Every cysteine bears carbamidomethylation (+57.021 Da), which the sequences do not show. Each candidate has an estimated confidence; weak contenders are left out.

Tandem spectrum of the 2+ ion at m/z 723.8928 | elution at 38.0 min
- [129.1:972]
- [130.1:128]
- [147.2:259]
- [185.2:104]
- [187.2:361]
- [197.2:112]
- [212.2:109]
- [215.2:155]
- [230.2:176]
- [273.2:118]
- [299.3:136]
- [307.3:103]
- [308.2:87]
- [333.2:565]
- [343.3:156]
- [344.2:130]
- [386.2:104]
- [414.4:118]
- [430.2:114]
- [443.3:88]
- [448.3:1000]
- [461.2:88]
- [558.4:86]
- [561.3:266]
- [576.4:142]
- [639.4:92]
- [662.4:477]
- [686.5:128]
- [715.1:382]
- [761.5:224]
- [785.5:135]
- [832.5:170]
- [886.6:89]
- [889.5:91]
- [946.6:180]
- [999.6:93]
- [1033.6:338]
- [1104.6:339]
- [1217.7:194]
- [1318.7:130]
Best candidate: KTIASNAVTIN(deam)GEK (confidence 0.99)
Modifications: deamidation on N11
Theoretical neutral mass: 1445.7726 Da
Peak identities: y4 448.3; y1-18 129.1; y3 333.2; y6 662.4; parent-18^2 715.1; y11 1104.6; y10 1033.6; y5 561.3; y1 147.2; y7 761.5; y12 1217.7; y9 946.6; b2 230.2; y8 832.5; b3 343.3; b8 785.5; y13 1318.7; b7 686.5; b4 414.4; y4-18 430.2; b2-18 212.2; a4 386.2; b10 999.6; b9 886.6

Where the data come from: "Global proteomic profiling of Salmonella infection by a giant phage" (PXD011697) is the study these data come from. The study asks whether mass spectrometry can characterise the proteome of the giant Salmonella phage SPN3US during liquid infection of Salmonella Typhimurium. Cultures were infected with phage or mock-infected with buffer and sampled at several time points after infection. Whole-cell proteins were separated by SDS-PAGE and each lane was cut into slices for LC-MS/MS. Experimental condition: organism: Salmonella enterica serovar Typhimurium; material: cells; medium: M9CA medium with glucose. Proteins were digested with trypsin. The instrument was Orbitrap Fusion Lumos. Low-resolution MS/MS; allow 0.5 m/z on fragment masses.